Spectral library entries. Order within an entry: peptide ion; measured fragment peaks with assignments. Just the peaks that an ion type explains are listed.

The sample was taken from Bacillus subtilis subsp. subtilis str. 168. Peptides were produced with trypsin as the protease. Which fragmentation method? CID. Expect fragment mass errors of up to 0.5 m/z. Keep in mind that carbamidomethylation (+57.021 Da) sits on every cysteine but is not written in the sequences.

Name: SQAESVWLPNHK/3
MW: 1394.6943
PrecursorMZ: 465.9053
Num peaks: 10
216.06 7 b2+
397.83 3 y6++
447.39 5 y7++
495.31 15 y4+
496.28 2 y4+ isotope
555.42 8 y9++
590.94 100 y10++
608.39 4 y5+
788.52 3 b7+
794.45 2 y6+
Assignment confidence: confident